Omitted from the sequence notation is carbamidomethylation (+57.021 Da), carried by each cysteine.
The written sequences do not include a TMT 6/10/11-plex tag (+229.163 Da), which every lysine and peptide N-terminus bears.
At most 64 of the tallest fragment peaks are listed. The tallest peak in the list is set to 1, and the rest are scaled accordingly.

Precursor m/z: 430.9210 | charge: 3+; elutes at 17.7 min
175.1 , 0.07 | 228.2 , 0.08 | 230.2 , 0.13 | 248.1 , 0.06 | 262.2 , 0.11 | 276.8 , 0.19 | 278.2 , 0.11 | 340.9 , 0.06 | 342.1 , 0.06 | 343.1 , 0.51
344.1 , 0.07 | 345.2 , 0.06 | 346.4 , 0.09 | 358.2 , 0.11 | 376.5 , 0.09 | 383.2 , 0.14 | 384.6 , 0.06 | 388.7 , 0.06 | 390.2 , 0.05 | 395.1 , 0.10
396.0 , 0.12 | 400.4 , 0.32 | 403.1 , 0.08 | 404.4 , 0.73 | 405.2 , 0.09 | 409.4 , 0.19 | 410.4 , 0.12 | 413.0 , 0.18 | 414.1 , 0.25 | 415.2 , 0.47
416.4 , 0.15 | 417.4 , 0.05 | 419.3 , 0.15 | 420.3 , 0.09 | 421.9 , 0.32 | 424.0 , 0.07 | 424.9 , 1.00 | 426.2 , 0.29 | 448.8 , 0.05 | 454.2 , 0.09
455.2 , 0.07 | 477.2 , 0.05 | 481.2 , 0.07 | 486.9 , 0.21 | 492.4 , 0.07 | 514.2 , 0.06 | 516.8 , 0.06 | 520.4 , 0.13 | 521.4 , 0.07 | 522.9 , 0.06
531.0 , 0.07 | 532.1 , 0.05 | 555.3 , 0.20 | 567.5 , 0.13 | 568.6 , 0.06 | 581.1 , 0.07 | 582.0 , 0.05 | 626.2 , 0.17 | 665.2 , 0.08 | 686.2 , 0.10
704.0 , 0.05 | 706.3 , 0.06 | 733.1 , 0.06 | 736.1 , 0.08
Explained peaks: 175.1 = y1, 278.2 = y5 2+, 358.2 = b1, 383.2 = y3, 424.9 = p-H2O 3+, 454.2 = y4, 555.3 = y5, 626.2 = y6, 665.2 = b4
Assignment: QPPLATAHAR
How sure: 99%
Precursor mass error: +0.4 ppm
Share of listed intensity explained: 22%
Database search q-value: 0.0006
Protein match: Ribitol 5-phosphate transferase FKRP (Fkrp, Q8CG64)
Measured neutral mass: 1289.741 Da
Residues whose order the peaks leave open: P2-L4, H8-A9

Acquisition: Derived from Mus musculus. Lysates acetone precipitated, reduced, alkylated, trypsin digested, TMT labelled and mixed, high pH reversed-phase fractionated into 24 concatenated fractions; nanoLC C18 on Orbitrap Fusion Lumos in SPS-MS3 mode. Digestion protease: trypsin. Fragmentation technique: CID. Low-resolution MS/MS; allow 0.5 m/z on fragment masses.